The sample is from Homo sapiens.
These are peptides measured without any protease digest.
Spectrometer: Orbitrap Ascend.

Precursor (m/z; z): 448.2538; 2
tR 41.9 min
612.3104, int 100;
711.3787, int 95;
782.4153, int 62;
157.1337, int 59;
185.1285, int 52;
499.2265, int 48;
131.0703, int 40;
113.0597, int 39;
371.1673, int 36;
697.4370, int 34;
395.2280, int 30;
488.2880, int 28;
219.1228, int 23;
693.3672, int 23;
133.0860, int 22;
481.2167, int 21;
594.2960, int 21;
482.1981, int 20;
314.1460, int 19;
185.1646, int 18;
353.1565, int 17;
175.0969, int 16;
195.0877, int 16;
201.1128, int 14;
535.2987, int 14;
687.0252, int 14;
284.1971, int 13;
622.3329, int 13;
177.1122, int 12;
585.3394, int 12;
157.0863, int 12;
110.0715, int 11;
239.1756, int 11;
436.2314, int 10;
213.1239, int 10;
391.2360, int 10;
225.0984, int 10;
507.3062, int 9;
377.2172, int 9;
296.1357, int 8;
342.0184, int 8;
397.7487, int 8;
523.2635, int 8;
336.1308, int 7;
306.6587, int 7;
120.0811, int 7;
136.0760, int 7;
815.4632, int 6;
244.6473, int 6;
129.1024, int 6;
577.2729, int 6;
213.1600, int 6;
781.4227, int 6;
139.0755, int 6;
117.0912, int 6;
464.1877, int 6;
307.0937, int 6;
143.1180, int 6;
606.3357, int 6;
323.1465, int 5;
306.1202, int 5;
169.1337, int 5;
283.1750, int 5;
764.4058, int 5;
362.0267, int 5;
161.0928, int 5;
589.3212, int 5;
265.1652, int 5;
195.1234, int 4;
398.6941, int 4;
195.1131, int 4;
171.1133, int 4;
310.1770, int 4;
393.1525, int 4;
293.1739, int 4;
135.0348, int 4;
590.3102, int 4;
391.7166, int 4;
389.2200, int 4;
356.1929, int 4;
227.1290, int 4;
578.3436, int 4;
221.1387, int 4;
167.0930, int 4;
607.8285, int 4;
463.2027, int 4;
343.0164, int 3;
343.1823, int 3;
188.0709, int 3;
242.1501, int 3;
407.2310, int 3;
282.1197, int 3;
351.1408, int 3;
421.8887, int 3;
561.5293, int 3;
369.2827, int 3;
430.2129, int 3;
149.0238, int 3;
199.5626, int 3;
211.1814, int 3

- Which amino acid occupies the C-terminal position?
  Alanine (A).

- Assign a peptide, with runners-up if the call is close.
    LAVLQGHSA (confident)

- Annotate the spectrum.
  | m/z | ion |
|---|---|
| 612.3104 | y6 |
| 711.3787 | y7 |
| 782.4153 | y8 |
| 157.1337 | a2 |
| 185.1285 | b2 |
| 499.2265 | y5 |
| 371.1673 | y4 |
| 693.3672 | y7-H2O |
| 481.2167 | y5-H2O |
| 594.2960 | y6-H2O |
| 482.1981 | y5-NH3 |
| 314.1460 | y3 |
| 185.1646 | int. VL-CO |
| 353.1565 | y4-H2O |
| 195.0877 | int. GH |
| 284.1971 | b3 |
| 110.0715 | Imm-H |
| 436.2314 | int. LQGH |
| 225.0984 | int. HS |
| 296.1357 | y3-H2O |
| 306.6587 | y6^2 |
| 213.1600 | int. VL |
| 143.1180 | int. AV-CO |
| 323.1465 | int. QGH |
| 764.4058 | y8-H2O |
| 171.1133 | int. AV |
| 356.1929 | y7^2 |
| 167.0930 | int. GH-CO |
| 242.1501 | int. LQ |
| 282.1197 | int. GHS |

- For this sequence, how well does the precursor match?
  Since the calculated m/z is 448.2534, the error works out to +0.8 ppm.

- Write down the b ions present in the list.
  b2 and b3.

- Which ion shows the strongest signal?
  mz=612.3104; ion=y6; description=the last 6 residues (LQGHSA), charge 1+